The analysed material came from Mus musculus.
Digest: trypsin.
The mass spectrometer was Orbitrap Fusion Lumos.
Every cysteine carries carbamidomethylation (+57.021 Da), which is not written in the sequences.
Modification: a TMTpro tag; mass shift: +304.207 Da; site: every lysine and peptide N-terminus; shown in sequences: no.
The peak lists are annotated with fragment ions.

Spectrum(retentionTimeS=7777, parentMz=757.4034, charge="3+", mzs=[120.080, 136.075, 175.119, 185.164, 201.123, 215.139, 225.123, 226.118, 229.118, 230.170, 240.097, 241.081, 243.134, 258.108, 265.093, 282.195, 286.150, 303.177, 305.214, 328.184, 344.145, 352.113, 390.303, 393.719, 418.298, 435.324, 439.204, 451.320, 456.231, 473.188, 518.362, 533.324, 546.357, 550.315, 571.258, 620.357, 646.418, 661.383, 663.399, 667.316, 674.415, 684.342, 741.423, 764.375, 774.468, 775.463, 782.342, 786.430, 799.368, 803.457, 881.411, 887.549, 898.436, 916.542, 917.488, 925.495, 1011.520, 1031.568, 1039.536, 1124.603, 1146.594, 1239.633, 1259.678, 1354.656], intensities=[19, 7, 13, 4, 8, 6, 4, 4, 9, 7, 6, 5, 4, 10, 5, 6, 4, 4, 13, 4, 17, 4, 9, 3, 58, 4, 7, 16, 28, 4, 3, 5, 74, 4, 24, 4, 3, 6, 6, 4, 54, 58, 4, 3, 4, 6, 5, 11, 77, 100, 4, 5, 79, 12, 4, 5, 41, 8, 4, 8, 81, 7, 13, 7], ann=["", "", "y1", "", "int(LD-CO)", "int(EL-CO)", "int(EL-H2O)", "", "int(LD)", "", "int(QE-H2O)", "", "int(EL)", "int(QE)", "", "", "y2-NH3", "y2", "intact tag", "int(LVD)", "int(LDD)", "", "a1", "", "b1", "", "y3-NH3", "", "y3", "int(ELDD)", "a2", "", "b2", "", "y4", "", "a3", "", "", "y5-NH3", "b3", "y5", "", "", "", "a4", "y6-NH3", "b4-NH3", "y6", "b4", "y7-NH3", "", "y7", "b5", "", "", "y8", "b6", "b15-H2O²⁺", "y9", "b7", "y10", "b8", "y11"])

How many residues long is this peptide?
A total of 16 residues.

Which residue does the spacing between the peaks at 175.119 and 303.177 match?
Peak-to-peak difference 128.058; matches glutamine (Q), residue mass 128.059.

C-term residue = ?
That is arginine (R).

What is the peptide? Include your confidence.
LQQELDDLLVDLDH[Oxidation]QR - 90%

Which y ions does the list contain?
y1, y2, y3, y4, y5, y6, y7, y8, y9, y10 and y11.

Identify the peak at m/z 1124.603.
That's y9 at m/z 1124.603, in other words the last 9 residues (LLVDLDHQR), charge 1+.